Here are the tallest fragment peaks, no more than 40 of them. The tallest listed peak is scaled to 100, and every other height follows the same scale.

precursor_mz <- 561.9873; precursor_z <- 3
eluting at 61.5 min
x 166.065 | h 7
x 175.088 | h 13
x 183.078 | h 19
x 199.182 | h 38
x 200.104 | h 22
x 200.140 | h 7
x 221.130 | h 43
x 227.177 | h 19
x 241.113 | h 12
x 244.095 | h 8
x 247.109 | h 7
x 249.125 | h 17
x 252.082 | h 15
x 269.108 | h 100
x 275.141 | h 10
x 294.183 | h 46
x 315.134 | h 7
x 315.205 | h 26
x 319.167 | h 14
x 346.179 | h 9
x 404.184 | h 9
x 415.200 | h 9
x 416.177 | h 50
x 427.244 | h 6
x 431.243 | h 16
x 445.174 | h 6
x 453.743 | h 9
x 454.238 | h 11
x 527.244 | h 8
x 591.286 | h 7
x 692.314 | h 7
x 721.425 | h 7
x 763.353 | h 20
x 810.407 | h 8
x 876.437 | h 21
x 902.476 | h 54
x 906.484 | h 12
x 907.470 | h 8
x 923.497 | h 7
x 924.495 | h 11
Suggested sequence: LLLDAGAKPTATNSVGR
Posterior probability: 0.60
Could also be: none in contention
Neutral mass: 1682.940 Da
Assigned peaks: a2 199.18; b2 227.18; y9 902.48

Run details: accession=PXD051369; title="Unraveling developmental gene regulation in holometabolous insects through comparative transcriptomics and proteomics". The sample was taken from Bombyx mori. Sample details: material: whole animal; time: egg, freshly laid (white); stage: egg. Proteins were subjected to digestion with trypsin. Acquired on Orbitrap Exploris 480 with HCD.